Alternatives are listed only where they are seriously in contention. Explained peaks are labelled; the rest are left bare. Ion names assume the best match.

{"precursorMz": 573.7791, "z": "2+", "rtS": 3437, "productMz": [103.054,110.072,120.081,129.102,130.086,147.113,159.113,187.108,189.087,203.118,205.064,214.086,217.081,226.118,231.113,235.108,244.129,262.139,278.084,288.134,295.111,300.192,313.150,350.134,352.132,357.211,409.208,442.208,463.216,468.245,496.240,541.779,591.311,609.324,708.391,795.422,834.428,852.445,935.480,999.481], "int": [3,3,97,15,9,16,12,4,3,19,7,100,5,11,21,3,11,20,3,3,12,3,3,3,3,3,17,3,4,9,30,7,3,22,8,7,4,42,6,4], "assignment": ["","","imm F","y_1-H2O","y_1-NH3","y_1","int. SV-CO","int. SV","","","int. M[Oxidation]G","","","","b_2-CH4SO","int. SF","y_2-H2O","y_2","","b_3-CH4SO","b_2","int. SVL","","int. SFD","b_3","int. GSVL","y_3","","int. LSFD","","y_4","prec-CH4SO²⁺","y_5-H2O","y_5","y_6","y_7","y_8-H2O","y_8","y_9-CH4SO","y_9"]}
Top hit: FM[Oxidation]GSVLSFDK - 99%
Mods: oxidation on M2 | Chemical formula: C52H79N11O16S | Theoretical neutral mass: 1145.5427 Da | Error: +0.8 ppm | Explained intensity: 71% | Backbone bonds with an ion: 9 of 9 | From protein: FACT complex subunit Ssrp1 (Ssrp, Q05344) | Protein's organism: Drosophila melanogaster | Observed mass: 1145.544 Da | Order not shown by the fragments: none

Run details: Sample species: Drosophila melanogaster. The protein sample was treated with trypsin for digestion. Fragmentation by HCD; spectra measured on Q Exactive.